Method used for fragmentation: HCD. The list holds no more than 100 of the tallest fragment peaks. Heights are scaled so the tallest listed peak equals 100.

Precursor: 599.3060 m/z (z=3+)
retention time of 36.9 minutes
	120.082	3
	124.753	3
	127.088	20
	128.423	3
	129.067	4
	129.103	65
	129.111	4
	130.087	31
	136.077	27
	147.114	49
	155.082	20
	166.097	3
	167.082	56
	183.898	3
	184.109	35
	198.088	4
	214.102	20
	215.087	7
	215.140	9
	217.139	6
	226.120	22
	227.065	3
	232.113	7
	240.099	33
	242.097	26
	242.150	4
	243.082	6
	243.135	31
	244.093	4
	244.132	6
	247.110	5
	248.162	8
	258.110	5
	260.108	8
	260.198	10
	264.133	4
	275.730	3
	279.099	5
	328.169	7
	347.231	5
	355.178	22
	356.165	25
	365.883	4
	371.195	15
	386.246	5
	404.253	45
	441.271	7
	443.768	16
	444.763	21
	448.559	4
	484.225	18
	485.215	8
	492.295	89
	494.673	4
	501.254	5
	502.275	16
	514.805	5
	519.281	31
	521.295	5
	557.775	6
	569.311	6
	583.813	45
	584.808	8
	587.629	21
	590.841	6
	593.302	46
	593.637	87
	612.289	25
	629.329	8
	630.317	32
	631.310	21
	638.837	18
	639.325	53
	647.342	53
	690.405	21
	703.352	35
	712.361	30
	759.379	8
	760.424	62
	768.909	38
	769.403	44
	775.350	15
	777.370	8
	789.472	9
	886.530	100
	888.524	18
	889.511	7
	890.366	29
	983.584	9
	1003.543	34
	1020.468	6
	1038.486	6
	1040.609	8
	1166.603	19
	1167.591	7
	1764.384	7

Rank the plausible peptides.
1) QMLEQYDKLQDGSIK - 99%

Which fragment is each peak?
{"y1 +K": 147.11, "y2 +I": 260.20, "y3 +S": 347.23, "y4 +G": 404.25, "y5 +D": 519.28, "y6 +Q": 647.34, "y7 +L": 760.42, "y8 +K": 888.52, "y8++": 444.76, "y9 +D": 1003.54, "y9++": 502.28, "y10 +Y": 1166.60, "y10++": 583.81, "y12++ +EQ": 712.36, "y13++ +L": 768.91, "b2 +QM": 260.11, "y1-H2O": 129.10, "y1-NH3": 130.09, "y4-H2O": 386.25, "y6-H2O": 629.33, "y6-NH3": 630.32, "y11-H2O++": 638.84, "y12-H2O++": 703.35, "b2-H2O": 242.10, "b2-NH3": 243.08, "b3-H2O": 355.18, "b3-NH3": 356.17, "b4-H2O": 484.23, "b5-H2O": 612.29, "b6-H2O": 775.35, "a2": 232.11, "p-H2O+++": 593.30, "int(LE-CO)": 215.14, "int(EQ-H2O)": 240.10, "int(LQ)": 242.15, "int(LE)": 243.14, "int(QD)": 244.09, "int(DK)": 244.13, "int(EQ)": 258.11, "int(YD)": 279.10, "int(LEQ)": 371.20, "imm Y": 136.08, "p-H2O+++ isotope": 593.64}

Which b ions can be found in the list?
b2.

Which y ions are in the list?
y1, y2, y3, y4, y5, y6, y7, y8, y9, y10, y12 and y13.

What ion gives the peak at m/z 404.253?
m/z 404.253: y4, the last 4 residues (GSIK), charge 1+.